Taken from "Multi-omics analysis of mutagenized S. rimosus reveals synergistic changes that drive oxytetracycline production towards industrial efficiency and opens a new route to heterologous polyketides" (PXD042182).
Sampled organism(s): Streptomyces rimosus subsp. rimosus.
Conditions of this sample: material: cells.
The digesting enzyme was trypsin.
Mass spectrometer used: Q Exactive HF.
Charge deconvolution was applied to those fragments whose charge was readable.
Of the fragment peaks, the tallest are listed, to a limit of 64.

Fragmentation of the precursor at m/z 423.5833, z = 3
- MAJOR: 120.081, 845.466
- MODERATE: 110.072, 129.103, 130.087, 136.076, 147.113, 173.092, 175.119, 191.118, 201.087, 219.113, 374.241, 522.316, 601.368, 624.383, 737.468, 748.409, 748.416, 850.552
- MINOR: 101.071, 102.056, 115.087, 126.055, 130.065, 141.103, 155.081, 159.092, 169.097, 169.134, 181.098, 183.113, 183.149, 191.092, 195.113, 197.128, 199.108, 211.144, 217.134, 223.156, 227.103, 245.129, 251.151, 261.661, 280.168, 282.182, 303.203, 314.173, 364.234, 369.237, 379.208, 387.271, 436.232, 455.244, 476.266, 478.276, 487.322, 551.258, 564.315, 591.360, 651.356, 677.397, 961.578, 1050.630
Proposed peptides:
#1 AFAELLHIAGVK | near certain
Modifications: none
Chemical formula: C60H97N15O15
Mass error: -0.6 ppm
Explained intensity: 55%
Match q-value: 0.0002
Organism: Streptomyces rimosus
Neutral mass: 1267.728 Da
Residues the ladder does not order: A1-F2, A3-E4, G10-V11
Fragment matches:
- 147.113: y_1
- 303.203: y_3
- 374.241: y_4
- 487.322: y_5
- 624.383: y_6
- 737.468: y_7
- 369.237: y_7^2
- 850.552: y_8
- 1050.630: y_10
- 219.113: b_2
- 129.103: y_1-H2O
- 130.087: y_1-NH3
- 961.578: y_9-H2O
- 191.118: a_2
- 173.092: internal AE-CO
- 201.087: internal AE
- 223.156: internal LH-CO
- 251.151: internal LH
- 314.173: internal AEL
- 364.234: internal LLH
- 379.208: internal HIAG
- 102.056: immonium E
- 110.072: immonium H
- 120.081: immonium F